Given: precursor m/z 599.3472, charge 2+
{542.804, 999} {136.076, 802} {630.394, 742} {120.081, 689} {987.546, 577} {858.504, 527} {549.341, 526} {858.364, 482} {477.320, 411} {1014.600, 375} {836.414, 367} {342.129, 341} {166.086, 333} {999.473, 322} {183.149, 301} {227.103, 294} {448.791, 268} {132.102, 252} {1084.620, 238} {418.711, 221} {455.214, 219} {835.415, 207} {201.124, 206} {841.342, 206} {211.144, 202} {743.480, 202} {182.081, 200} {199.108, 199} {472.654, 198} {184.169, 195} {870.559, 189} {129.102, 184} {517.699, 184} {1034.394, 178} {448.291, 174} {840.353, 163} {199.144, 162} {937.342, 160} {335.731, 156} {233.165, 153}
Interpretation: LPEDISALRAL
Estimated confidence: confident, 99%
Other possibilities: none
Molecular formula: C53H92N14O17 | Error: +2.8 ppm | Intensity explained: 34% | Backbone bonds with an ion: 6 of 10 | Source protein: Malignant fibrous histiocytoma-amplified sequence 1 (MFHAS1, Q9Y4C4) | Measured neutral mass: 1196.680 Da | Order taken from the database: S6-A10
Labelled peaks:
{542.804, 999} [y10++] {136.076, 802} [none] {630.394, 742} [y6+] {120.081, 689} [none] {987.546, 577} [y9+] {858.504, 527} [y8+] {549.341, 526} [none] {858.364, 482} [none] {477.320, 411} [none] {1014.600, 375} [none] {836.414, 367} [none] {342.129, 341} [PED internal] {166.086, 333} [none] {999.473, 322} [none] {183.149, 301} [a2+] {227.103, 294} [none] {448.791, 268} [none] {132.102, 252} [y1+] {1084.620, 238} [none] {418.711, 221} [none] {455.214, 219} [b4+] {835.415, 207} [none] {201.124, 206} [none] {841.342, 206} [none] {211.144, 202} [b2+] {743.480, 202} [y7+] {182.081, 200} [none] {199.108, 199} [none] {472.654, 198} [none] {184.169, 195} [none] {870.559, 189} [none] {129.102, 184} [none] {517.699, 184} [none] {1034.394, 178} [none] {448.291, 174} [none] {840.353, 163} [none] {199.144, 162} [none] {937.342, 160} [none] {335.731, 156} [none] {233.165, 153} [none]

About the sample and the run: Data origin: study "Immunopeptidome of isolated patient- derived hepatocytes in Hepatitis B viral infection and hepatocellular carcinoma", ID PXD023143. Sample: Homo sapiens. Conditions of this sample: extract: HLA-I bound peptides (immunoprecipitation). No digest: the peptides were measured without adding a protease. Mass spectrometer Orbitrap Fusion Lumos, fragmentation HCD.